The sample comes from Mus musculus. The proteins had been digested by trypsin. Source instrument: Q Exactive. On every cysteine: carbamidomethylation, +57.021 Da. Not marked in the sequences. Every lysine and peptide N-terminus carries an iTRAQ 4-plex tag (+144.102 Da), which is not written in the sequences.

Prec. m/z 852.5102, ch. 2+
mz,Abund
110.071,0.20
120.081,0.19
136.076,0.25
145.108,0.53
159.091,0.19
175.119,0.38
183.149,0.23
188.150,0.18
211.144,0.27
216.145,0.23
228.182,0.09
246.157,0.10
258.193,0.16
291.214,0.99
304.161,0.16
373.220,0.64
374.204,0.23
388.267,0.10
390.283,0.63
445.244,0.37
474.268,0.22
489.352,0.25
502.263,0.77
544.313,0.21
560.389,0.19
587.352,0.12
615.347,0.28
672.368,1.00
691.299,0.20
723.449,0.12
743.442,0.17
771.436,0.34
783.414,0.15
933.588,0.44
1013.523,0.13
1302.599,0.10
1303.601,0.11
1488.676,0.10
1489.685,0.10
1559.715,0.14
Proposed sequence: LDELGVPLYAVVK, 99%
Mods: only the fixed ones
Elemental formula: C75[13C]6H134N16[15N]2O21
Calculated mass: 1703.0113 Da
Error: -3.2 ppm
Matched intensity: 75%
Backbone bonds with an ion: 11 of 12
Protein match: Peroxiredoxin-like 2A (Prxl2a, Q9CYH2)
Protein's organism: Mus musculus
Measured neutral mass: 1703.006 Da
Residues whose order the peaks leave open: P7-L8
Peak annotations:
  672.368 b_5
  291.214 y_1
  502.263 b_3
  373.220 b_2
  390.283 y_2
  145.108 tag ion
  933.588 y_7
  445.244 int(PLYA)
  771.436 b_6
  615.347 b_4
  211.144 int(PL)
  489.352 y_3
  136.076 imm Y
  374.204 int(PLY)
  183.149 int(PL-CO)
  474.268 a_3
  544.313 int(PLYAV)
  560.389 y_4
  743.442 a_6
  258.193 b_1
  723.449 y_5
  587.352 a_4